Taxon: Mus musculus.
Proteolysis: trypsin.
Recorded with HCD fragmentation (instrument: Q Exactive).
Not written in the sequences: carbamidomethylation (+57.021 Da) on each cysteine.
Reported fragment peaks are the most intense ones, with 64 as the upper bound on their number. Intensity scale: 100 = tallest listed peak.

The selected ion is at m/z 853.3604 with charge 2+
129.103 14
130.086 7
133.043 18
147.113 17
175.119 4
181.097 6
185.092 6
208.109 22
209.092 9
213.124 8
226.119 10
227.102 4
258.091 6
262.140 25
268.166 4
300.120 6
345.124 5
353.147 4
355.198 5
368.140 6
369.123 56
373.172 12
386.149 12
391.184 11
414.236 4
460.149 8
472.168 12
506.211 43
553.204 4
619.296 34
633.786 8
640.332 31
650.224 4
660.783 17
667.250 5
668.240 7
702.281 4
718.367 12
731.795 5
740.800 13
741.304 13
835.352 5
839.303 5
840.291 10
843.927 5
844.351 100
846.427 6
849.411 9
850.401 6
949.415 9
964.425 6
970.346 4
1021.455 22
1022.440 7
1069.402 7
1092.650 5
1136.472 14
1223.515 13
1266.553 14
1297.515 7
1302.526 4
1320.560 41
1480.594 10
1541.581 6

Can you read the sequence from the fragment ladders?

The precursor sits at m/z 853.3604 with charge 2+, so the neutral mass is 1704.706 Da.

Starting from water plus a proton (19.018), the y series reads from the C-terminus:
y1 147.113: +128.095 = K
y2 262.140: +115.027 = D
y3 391.184: +129.044 = E
y4 506.211: +115.027 = D
y5 619.296: +113.085 = L/I
y6 718.367: +99.071 = V
y7 849.411: +131.044 = M
y8 964.425: +115.014 = D
y9 1021.455: +57.030 = G
y10 1136.472: +115.017 = D
y11 1223.515: +87.043 = S
y12 1320.560: +97.045 = P
y13 1480.594: +160.034 = C(+57.02)
Step from the last y ion to MH+: 225.12 = a gap (could be P + Q, in either order)

The b series is read from the N-terminus and starts from a proton (1.007):
b2 226.119: +225.112 = a gap (could be P + Q, in either order)
b3 386.149: +160.030 = C(+57.02)

That gives [225.112]CPSDGDMVLDEDK; these steps do not settle the rest. Each L may be isoleucine.

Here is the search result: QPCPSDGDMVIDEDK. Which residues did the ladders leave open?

225.112 = QP (calculated 225.111)
Calculated mass 1704.697 Da; observed 1704.706 Da.

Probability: 99%
Peak annotations: parent-H2O++ (844.351) | b3-NH3 (369.123) | y4 (506.211) | y12 (1320.560) | y5 (619.296) | y2 (262.140) | b2-H2O (208.109) | y9 (1021.455) | C(cam) immonium (133.043) | y12++ (660.783) | y1 (147.113) | y10 (1136.472) | y1-H2O (129.103) | y13++ iso1 (741.304) | y13++ (740.800) | y11 (1223.515) | b3 (386.149) | y3-H2O (373.172) | int PSDGD (472.168) | y6 (718.367) | y3 (391.184) | b2 (226.119) | b8-NH3 (840.291) | y13 (1480.594) | b2-NH3 (209.092) | y7 (849.411) | int CPSD (460.149) | b10-H2O (1069.402) | b6-NH3 (668.240) | y1-NH3 (130.086) | b12-H2O (1297.515) | int PC (258.091) | b3-H2O (368.140) | int PSD (300.120) | y8 (964.425) | int PS (185.092) | b14-H2O (1541.581) | b6-H2O (667.250) | b8-H2O (839.303) | int CPS (345.124) | y13-H2O++ (731.795) | b9-H2O (970.346) | b5-NH3 (553.204)